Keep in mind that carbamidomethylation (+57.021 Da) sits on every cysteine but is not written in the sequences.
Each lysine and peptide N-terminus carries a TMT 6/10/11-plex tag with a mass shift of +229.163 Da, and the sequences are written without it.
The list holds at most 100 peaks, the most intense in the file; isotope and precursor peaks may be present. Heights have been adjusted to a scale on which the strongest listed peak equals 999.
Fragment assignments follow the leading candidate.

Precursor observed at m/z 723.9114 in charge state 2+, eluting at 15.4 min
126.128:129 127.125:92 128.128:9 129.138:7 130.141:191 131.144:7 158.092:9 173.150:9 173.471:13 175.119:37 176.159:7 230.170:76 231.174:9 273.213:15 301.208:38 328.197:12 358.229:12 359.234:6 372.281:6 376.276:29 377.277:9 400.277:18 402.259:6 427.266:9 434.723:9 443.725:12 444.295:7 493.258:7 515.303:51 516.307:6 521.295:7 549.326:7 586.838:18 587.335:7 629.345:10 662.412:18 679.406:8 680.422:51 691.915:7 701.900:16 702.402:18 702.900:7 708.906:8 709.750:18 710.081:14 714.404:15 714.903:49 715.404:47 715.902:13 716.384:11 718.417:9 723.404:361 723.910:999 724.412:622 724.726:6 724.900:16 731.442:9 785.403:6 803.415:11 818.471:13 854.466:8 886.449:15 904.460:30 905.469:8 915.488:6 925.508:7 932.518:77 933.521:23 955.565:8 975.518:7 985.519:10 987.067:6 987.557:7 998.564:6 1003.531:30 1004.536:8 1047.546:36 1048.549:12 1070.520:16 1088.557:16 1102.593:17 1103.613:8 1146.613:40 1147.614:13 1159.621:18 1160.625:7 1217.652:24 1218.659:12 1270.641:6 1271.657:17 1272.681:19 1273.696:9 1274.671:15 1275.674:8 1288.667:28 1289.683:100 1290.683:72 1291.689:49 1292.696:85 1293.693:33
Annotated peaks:
mz,ion
175.119,y(1)
444.295,y(4)
731.442,y(7)
818.471,y(8)
932.518,y(9)
1047.546,y(10)
1146.613,y(11)
301.208,b(1)
400.277,b(2)
515.303,b(3)
629.345,b(4)
716.384,b(5)
803.415,b(6)
904.460,b(7)
1003.531,b(8)
1102.593,b(9)
1159.621,b(10)
158.092,y(1)-17
328.197,y(3)-17
427.266,y(4)-17
714.404,y(7)-17
915.488,y(9)-17
785.403,b(6)-18
886.449,b(7)-18
985.519,b(8)-18
273.213,a(1)
372.281,a(2)
714.903,precursor-18(2+)
723.910,precursor(2+)
230.170,tag ion
126.128,reporter ion
127.125,reporter ion
128.128,reporter ion
129.138,reporter ion
130.141,reporter ion
131.144,reporter ion
231.174,tag ion isotope
516.307,b(3) isotope
715.404,precursor-18(2+) isotope
715.902,precursor-18(2+) 2nd isotope
724.412,precursor(2+) isotope
905.469,b(7) isotope
933.521,y(9) isotope
1004.536,b(8) isotope
1048.549,y(10) isotope
1147.614,y(11) isotope
1160.625,b(10) isotope
Sequence: AVDNSSTVVGLR
Match confidence: secure
Mods: only the fixed ones
Formula: C58[13C]4H108N17[15N]O21
Calculated mass: 1445.8041 Da
Bonds covered: 11 of 11
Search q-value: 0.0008
Organism: Chlamydomonas reinhardtii

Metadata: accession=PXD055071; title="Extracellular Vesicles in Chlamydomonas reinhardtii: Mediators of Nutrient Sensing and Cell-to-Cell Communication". This sample is of Chlamydomonas reinhardtii origin. Conditions of this sample: material: extracellular vesicles from culture medium. Protein digestion was performed with trypsin. The peptide ions were fragmented by HCD; the mass spectrometer was Orbitrap Fusion.